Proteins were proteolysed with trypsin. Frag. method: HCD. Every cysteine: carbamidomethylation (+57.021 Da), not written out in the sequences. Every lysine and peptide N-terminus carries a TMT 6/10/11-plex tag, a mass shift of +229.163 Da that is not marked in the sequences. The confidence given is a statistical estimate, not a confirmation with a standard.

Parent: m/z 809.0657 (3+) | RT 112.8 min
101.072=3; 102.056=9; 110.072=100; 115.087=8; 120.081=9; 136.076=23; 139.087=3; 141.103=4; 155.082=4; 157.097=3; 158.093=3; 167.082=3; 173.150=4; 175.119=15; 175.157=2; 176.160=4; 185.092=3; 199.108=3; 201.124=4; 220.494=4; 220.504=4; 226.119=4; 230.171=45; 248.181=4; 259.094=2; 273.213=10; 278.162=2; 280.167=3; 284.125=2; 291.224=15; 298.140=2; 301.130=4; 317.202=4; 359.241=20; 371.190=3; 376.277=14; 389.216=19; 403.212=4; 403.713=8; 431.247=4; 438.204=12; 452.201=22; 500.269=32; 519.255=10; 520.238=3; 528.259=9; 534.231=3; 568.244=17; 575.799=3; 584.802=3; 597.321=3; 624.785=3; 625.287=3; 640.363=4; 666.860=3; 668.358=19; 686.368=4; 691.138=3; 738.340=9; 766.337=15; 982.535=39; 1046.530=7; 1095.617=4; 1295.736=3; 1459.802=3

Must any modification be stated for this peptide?
Affirmative: phosphorylation on S3 and oxidation on M15.

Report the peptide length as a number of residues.
Peptide length = 19 residues.

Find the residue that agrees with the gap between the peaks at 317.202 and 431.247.
Observed 114.045, residue mass 114.043, matched to asparagine (N).

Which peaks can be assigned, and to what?
y1 = 175.119, y3 = 359.241, y9 = 1046.530, b1 = 317.202, b2 = 431.247, b5 = 766.337, b6++ = 452.201, y1-NH3 = 158.093, y9-CH4SO = 982.535, y10-CH4SO = 1095.617, y12-CH4SO = 1295.736, b3-H3PO4 = 500.269, b4-H3PO4 = 597.321, b5-H3PO4 = 668.358, b6-H3PO4++ = 403.212, b8-H3PO4++ = 528.259, b8-H2O++ = 568.244, b9-H3PO4++ = 584.802, b9-H2O++ = 624.785, a5 = 738.340, int. PS-CO = 157.097, int. PS-H2O = 167.082, int. PS = 185.092, int. SL = 201.124, int. HY = 301.130, immonium Q = 101.072, immonium H = 110.072, immonium Y = 136.076, cleaved tag = 230.171, b9-H2O++ isotope = 625.287

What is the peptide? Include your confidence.
SNS(+79.97)PAHYSLLPSLQM(+15.99)DALR
ID confidence: very high, 99%

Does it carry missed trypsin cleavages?
No missed sites.

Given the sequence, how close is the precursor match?
With a calculated m/z of 809.0643, the error comes to +1.7 ppm.

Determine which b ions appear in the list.
b1, b2, b5 and b6.